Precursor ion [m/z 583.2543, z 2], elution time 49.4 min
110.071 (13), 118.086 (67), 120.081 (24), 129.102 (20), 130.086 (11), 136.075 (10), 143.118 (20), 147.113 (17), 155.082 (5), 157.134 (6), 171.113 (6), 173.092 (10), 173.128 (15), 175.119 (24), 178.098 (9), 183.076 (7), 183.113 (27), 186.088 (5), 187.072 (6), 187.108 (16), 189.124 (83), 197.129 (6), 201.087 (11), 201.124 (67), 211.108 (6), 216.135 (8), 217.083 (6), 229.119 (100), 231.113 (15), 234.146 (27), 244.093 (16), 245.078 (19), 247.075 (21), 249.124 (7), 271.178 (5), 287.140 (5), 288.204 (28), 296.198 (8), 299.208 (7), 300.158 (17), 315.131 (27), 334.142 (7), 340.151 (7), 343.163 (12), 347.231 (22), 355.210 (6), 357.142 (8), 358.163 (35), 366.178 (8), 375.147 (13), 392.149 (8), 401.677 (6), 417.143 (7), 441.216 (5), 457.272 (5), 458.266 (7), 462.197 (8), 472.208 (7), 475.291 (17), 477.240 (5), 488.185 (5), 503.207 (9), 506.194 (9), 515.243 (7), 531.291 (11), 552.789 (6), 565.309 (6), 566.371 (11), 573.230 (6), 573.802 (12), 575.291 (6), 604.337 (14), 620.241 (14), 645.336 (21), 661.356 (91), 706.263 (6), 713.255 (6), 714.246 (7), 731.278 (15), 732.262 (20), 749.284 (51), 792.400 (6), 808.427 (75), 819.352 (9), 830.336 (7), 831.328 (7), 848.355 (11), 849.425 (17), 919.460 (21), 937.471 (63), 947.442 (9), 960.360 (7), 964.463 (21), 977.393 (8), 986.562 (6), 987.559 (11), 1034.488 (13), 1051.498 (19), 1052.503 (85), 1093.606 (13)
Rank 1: MDSTANEVEAV, 99%
PTMs: none | Elemental formula: C46H76N12O21S | Calculated mass: 1164.4969 Da | Precursor mass error: -2.4 ppm | Backbone bonds with an ion: 7 of 10 | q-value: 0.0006 | Precursor neutral mass: 1164.494 Da | Specificity: one end was not made by the enzyme
Assignments: 118.09 y1, 189.12 y2, 247.08 b2, 506.19 b5, 620.24 b6, 749.28 b7, 848.36 b8, 977.39 b9, 171.11 y2-H2O, 300.16 y3-H2O, 417.14 b4-H2O, 488.19 b5-H2O, 731.28 b7-H2O, 732.26 b7-NH3, 830.34 b8-H2O, 831.33 b8-NH3, 960.36 b9-NH3, 315.13 int. ANE, 340.15 int. EVE-H2O, 343.16 int. NEV, 358.16 int. EVE, 472.21 int. NEVE

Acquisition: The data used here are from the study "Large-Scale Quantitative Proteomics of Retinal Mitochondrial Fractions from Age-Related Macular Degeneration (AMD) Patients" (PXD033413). Source species: Homo sapiens. Sample details: material: retinal pigment epithelium, organelle-enriched fraction; clinical group: early AMD (Minnesota Grading System stage 2). The digesting enzyme was trypsin. The spectra were recorded on Orbitrap Fusion Lumos.